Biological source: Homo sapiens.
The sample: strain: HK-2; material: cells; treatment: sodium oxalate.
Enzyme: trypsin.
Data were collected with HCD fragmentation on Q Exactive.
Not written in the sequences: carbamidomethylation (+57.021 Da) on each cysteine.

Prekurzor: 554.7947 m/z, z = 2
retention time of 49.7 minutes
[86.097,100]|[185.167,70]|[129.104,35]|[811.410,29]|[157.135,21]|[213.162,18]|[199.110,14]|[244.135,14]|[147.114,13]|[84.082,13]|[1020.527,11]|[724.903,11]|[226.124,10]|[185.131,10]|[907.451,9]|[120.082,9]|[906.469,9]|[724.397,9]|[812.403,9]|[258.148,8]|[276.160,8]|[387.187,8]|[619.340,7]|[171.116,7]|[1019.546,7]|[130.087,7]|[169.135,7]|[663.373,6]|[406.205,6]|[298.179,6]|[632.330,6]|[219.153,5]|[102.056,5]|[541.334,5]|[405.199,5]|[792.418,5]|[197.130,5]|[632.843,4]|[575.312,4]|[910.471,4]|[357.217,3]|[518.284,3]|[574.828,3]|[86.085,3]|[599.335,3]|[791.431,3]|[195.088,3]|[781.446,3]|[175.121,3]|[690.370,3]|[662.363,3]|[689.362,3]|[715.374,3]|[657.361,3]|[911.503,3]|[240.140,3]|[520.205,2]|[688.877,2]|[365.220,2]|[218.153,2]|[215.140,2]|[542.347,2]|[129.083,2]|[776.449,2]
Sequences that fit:
- TPVPDSFFAK: very high
Modifications: none; Formula: C53H77N11O15; Monoisotopic mass: 1107.5601 Da; Share of listed intensity explained: 25%; Cleavages seen: 6 of 9; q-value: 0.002; From protein: Pre-mRNA-processing factor 6 (PRPF6, O94906); Residues whose order the peaks leave open: T1-P2, P4-D5, S6-F7
Peaks accounted for: 147.114: y1, 218.153: y2, 365.220: y3, 599.335: y5, 811.410: y7, 406.205: y7++, 910.471: y8, 199.110: b2, 298.179: b3, 129.104: y1-H2O, 130.087: y1-NH3, 171.116: a2, 84.082: Imm-K-NH3, 120.082: Imm-F